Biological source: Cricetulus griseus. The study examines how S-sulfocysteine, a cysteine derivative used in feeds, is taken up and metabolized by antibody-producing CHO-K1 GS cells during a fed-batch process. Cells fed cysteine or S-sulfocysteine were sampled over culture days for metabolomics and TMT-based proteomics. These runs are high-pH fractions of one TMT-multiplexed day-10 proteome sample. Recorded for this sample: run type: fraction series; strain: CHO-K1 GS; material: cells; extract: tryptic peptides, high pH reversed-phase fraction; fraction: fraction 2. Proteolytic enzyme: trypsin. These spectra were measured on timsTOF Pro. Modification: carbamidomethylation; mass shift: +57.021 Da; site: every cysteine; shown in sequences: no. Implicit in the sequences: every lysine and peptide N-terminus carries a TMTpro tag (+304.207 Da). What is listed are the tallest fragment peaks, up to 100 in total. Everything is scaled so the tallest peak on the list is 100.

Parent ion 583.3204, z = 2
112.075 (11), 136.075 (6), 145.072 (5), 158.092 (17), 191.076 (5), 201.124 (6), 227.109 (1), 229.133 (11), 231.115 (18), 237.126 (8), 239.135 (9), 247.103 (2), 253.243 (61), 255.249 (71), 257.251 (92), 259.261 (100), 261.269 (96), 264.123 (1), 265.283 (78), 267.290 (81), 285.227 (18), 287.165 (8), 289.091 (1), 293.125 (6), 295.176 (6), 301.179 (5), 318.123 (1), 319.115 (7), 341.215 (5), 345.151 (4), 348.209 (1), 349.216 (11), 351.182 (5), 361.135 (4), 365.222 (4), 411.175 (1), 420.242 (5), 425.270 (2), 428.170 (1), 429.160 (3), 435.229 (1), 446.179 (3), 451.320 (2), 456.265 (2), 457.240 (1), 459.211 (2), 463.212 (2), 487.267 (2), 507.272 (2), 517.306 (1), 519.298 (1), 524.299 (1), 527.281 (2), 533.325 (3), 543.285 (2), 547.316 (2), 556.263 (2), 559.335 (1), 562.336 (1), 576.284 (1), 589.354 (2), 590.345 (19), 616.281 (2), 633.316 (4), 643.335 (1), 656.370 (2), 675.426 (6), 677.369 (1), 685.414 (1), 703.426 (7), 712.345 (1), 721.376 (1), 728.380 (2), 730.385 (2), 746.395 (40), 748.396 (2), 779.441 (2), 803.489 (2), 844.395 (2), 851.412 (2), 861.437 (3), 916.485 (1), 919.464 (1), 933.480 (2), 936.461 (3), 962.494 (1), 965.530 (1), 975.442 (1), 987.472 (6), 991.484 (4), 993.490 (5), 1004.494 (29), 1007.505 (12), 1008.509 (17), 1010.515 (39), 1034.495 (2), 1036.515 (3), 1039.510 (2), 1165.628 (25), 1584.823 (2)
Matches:
- DLGIQCR | 0.90
PTMs: only the fixed ones; Theoretical neutral mass: 1164.6246 Da; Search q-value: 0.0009; From protein: Elongator complex protein 3 (Elp3, G3I6L2); Residues: 402-408; Neutral mass: 1164.626 Da
Fragment ions:
- 158.092: y1-NH3
- 318.123: y2-NH3
- 420.242: b1
- 446.179: y3-NH3
- 463.212: y3
- 533.325: b2
- 576.284: y4
- 590.345: b3
- 616.281: y5-NH3
- 633.316: y5
- 685.414: b4-H2O
- 703.426: b4
- 746.395: y6
- 1165.628: prec